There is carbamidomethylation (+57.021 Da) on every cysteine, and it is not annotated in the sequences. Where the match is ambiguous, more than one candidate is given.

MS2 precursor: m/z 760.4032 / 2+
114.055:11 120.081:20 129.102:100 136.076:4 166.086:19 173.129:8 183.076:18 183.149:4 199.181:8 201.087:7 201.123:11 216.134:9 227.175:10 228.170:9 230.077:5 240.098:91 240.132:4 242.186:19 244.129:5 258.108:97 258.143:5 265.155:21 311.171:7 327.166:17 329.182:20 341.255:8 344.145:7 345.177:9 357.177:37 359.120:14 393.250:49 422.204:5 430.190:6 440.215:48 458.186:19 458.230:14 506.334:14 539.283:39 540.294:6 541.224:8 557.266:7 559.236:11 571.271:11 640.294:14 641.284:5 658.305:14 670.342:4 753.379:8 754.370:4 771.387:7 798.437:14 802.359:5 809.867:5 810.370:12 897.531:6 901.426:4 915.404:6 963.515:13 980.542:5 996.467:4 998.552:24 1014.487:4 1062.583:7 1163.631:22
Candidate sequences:
  (+42.01)-ASGVTVNDEVIKVF	near certain, 99%
Chemical formula: C68H110N16O23 | Error: -0.7 ppm | Intensity explained: 65% | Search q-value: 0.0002 | Measured neutral mass: 1518.792 Da
Identified fragments:
114.055 11 b1
120.081 20 imm F
129.102 100 ?
136.076 4 ?
166.086 19 y1
173.129 8 int. VT-CO
183.076 18 b2-H2O
183.149 4 ?
199.181 8 ?
201.087 7 b2
201.123 11 int. VT
216.134 9 ?
227.175 10 ?
228.170 9 int. KV
230.077 5 int. ND
240.098 91 b3-H2O
240.132 4 int. GVT-H2O
242.186 19 int. IK
244.129 5 int. SGV
258.108 97 b3
258.143 5 int. GVT
265.155 21 y2
311.171 7 ?
327.166 17 ?
329.182 20 a4
341.255 8 int. VIK
344.145 7 int. DEV
345.177 9 int. SGVT
357.177 37 b4
359.120 14 int. NDE
393.250 49 y3
422.204 5 ?
430.190 6 int. TVND
440.215 48 b5-H2O
458.186 19 int. VNDE
458.230 14 ?
506.334 14 y4
539.283 39 b6-H2O
540.294 6 ?
541.224 8 ?
557.266 7 ?
559.236 11 ?
571.271 11 ?
640.294 14 ?
641.284 5 ?
658.305 14 ?
670.342 4 ?
753.379 8 ?
754.370 4 ?
771.387 7 ?
798.437 14 ?
802.359 5 ?
809.867 5 ?
810.370 12 ?
897.531 6 ?
901.426 4 ?
915.404 6 b9
963.515 13 y8
980.542 5 ?
996.467 4 b10-H2O
998.552 24 ?
1014.487 4 ?
1062.583 7 y9
1163.631 22 y10

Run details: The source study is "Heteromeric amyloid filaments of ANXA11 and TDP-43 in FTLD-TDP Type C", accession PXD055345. The analysed material came from Homo sapiens. Protein cleavage by chymotrypsin. Instrument and fragmentation method: Q Exactive Plus, HCD.